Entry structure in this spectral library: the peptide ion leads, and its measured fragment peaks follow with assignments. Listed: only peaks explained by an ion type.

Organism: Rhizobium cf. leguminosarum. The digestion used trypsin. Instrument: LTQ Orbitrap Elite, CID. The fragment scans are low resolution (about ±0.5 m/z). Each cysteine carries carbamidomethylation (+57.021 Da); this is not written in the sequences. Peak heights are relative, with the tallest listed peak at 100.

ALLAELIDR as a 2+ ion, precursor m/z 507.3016
156.9	19	y1-18 or a2
174.9	10	y1
184.9	32	b2
290.0	42	y2
298.1	29	b3
369.1	29	b4
403.1	49	y3
404.1	5	y3+i
415.1	75	y7^2
471.6	10	y8^2
516.3	52	y4
517.1	13	y4+i
583.3	5	a6
611.2	36	b6
612.3	11	b6+i
627.2	9	y5-18
645.3	65	y5
646.3	17	y5+i
716.3	92	y6
717.3	33	y6+i
724.4	32	b7
725.4	9	b7+i
829.4	100	y7
830.4	35	y7+i
839.5	4	b8
How sure: near certain

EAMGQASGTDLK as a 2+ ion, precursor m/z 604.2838
260.0	16	y2
313.9	25	b3-18
357.0	6	y3-18
358.0	10	y3-17
371.0	15	b4-18
375.0	11	y3
438.6	4	y9^2
476.2	7	y4
499.0	26	b5-18
504.2	62	y10^2
515.2	4	y5-18
517.1	7	b5
533.2	46	y5
570.2	53	b6-18
588.2	10	b6
595.2	12	precursor-18^2
620.2	87	y6
621.1	11	y6+i
657.2	13	b7-18
673.3	7	y7-18
691.3	100	y7
692.3	17	y7+i
815.2	5	b9-18
819.3	17	y8
859.3	8	y9-17
876.4	54	y9
877.3	12	y9+i
930.2	5	b10-18
948.3	7	b10
1007.4	14	y10
1043.4	8	b11-18
How sure: near certain

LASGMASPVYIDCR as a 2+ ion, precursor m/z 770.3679
335.0	17	y2
442.1	9	b5-18
450.1	17	y3
460.1	11	b5
503.3	4	a6
513.2	13	b6-18
514.1	4	b6-18+i
531.2	12	b6
563.2	10	y4
600.2	22	b7-18
601.3	4	b7-18+i
618.2	10	b7
634.8	4	y11^2
669.3	9	y12-18^2
678.3	12	y12^2
726.3	16	y5
727.3	6	y5+i
761.4	29	precursor-18^2
796.4	5	b9-18
814.4	9	b9
815.4	4	b9+i
922.4	100	y7
923.4	32	y7+i
959.5	4	b10-18
977.5	6	b10
1009.5	70	y8
1010.5	25	y8+i
1072.5	7	b11-18
1080.5	52	y9
1081.5	17	y9+i
1090.5	10	b11
1091.4	5	b11+i
1205.7	6	b12
1206.6	5	b12+i
1211.6	5	y10
1212.6	4	y10+i
1268.5	4	y11
1269.5	4	y11+i
1365.6	4	b13
How sure: near certain

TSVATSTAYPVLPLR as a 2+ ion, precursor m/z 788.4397
385.1	24	y3
386.1	7	y3+i
442.1	6	b5-18
498.3	10	y4
694.4	100	y6
701.2	21	b8-18
702.2	11	b8-18+i
719.2	9	b8
779.3	6	precursor-18^2
857.4	56	y7
864.3	30	b9-18
865.3	18	b9-18+i
882.3	13	b9
883.3	7	b9+i
928.5	20	y8
1029.5	16	y9
1030.5	11	y9+i
1116.5	7	y10
1173.5	6	b12-18
1191.5	16	b12
1192.5	14	b12+i
1217.6	8	y11
1218.6	6	y11+i
How sure: near certain

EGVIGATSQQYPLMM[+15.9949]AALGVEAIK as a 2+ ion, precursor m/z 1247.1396
616.2	11	y6
800.4	5	y8
954.5	7	b10-17
971.4	12	b10
1018.4	12	y10
1116.5	29	b11-18
1132.4	5	y11-17
1134.4	18	b11
1135.4	8	b11+i
1149.5	16	y11
1213.5	5	b12-18
1359.6	100	y13
1360.6	89	y13+i
1458.6	12	b14-17
1475.7	8	b14
1476.6	8	b14+i
1522.7	40	y14
1523.7	28	y14+i
1650.8	16	y15
1651.7	11	y15+i
1778.9	6	y16
1865.8	12	y17
1866.9	8	y17+i
1877.8	5	b18
1966.9	8	y18
How sure: near certain

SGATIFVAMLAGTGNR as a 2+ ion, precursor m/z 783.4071
504.0	100	y5
575.1	45	y6
658.2	18	b7-18
688.2	31	y7
729.2	21	b8-18
747.2	25	b8
748.1	13	b8+i
774.2	82	precursor-18^2
801.2	16	y8-18
819.2	29	y8
872.2	13	y9-18
878.3	15	b9
890.3	27	y9
973.4	28	b10-18
989.3	17	y10
991.4	40	b10
1044.4	54	b11-18
1062.3	79	b11
1063.3	12	b11+i
1101.4	12	b12-18
1119.3	19	b12 or y11-17
1136.4	24	y11
How sure: near certain